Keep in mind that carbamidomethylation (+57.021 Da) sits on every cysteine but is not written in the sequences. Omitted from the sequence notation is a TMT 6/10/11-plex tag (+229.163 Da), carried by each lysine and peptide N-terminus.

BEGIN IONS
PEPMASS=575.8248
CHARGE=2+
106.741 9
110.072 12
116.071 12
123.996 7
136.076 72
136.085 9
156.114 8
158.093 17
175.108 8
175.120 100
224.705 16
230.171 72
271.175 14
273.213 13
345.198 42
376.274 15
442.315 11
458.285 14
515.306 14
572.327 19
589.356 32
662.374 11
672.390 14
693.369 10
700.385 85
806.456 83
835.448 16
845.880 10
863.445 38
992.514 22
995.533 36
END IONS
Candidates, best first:
1. DLGGQYLR (prob. 0.99)
Modified residues: only the fixed ones
Monoisotopic mass: 1149.6345 Da
Mass error: +0.5 ppm
Bond coverage: 7 of 7
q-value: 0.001
Observed mass: 1149.635 Da
Specificity: one end was not made by the enzyme
Explained peaks: imm Y at 136.076 | y1-NH3 at 158.093 | y1 at 175.120 | tag ion at 230.171 | y2-NH3 at 271.175 | b1 at 345.198 | b2 at 458.285 | b3 at 515.306 | b4 at 572.327 | a5 at 672.390 | y6 at 693.369 | b5 at 700.385 | y7 at 806.456 | a6 at 835.448 | b6 at 863.445

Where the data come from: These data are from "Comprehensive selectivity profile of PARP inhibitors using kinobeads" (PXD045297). The sample was sourced from Homo sapiens. Protein cleavage by trypsin.